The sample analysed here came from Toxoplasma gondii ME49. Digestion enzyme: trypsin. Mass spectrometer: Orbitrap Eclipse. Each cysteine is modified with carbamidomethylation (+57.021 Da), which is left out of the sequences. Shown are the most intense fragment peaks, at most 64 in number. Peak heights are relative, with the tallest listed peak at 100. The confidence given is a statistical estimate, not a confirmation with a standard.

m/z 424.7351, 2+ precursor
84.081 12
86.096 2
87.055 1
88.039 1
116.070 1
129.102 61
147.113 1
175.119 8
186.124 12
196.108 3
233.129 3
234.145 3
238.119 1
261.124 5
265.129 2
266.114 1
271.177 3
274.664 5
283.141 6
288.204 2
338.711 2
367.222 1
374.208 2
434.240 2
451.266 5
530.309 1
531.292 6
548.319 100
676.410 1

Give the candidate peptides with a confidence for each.
DGKPYIR (prob. 0.99)

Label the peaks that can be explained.
84.081 [immonium K-NH3] | 86.096 [immonium L/I] | 88.039 [a1+] | 175.119 [y1+] | 186.124 [internal GK] | 233.129 [internal PY-CO] | 261.124 [internal PY] | 271.177 [y2-NH3+] | 274.664 [y4++] | 283.141 [b3-H2O+] | 288.204 [y2+] | 338.711 [y5++] | 367.222 [y6++] | 374.208 [internal PYI] | 434.240 [y3-NH3+] | 451.266 [y3+] | 530.309 [y4-H2O+] | 531.292 [y4-NH3+] | 548.319 [y4+] | 676.410 [y5+]

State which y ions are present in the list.
y1, y2, y3, y4, y5 and y6.

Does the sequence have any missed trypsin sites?
There are none.

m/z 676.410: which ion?
That peak, m/z 676.410, is y5+: the last 5 residues (KPYIR), charge 1+.

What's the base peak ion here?
m/z 548.319: y4+, the last 4 residues (PYIR), charge 1+.